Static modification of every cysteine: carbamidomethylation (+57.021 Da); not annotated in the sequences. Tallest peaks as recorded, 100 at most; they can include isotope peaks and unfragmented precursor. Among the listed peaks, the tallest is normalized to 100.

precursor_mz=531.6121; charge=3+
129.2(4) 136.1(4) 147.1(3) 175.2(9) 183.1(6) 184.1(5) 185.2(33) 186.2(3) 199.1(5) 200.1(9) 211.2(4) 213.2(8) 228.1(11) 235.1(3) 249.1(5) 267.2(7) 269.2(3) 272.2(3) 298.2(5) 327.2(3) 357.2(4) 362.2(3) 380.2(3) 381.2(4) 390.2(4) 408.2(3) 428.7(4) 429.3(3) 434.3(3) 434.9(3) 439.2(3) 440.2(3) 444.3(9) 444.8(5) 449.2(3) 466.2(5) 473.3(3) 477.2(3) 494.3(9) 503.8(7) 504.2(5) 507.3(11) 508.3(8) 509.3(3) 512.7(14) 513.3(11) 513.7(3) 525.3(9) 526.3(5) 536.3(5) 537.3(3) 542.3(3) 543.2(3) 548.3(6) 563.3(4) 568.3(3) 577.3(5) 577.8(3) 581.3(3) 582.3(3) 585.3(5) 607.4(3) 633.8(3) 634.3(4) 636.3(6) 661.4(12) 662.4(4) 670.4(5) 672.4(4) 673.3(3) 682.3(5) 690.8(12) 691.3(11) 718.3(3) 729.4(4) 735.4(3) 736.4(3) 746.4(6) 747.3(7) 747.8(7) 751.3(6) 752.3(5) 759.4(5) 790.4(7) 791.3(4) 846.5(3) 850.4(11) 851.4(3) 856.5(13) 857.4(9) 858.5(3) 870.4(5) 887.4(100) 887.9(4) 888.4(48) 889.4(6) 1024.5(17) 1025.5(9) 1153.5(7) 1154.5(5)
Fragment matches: 887.4 y7, 185.2 a2, 1024.5 y8, 512.7 y8++, 661.4 y5, 690.8 y11++, 175.2 y1, 444.3 y7++, 1025.5 y8 M+1, 213.2 b2, 1153.5 y9, 790.4 y6, 747.3 y12++, 548.3 y4, 1154.5 y9 M+1, 577.3 y9++, 791.3 y6 M+1, 662.4 y5 M+1, 633.8 y10++, 434.3 y3, 440.2 b4, 327.2 b3
Sequences that fit: {"VINLEHPELNCVR": "near certain, 99%"}
Modified residues: only the fixed ones
Error: +0.3 ppm
Matched intensity: 40%
Cleavages seen: 11 of 12
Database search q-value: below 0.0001
From protein: Beta-ketoacyl synthase (Tery_3819, Q10Y11)
Location: 1766-1778
Neutral mass: 1591.814 Da
Residues whose order the peaks leave open: C11-V12

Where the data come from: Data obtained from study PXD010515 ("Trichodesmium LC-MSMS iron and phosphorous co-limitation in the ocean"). Sample from Trichodesmium erythraeum IMS101. Conditions of this sample: strain: IMS101. The proteins had been digested by trypsin. Mass spectrometer: Orbitrap Fusion. Fragment masses are of low resolution, good to about 0.5 m/z.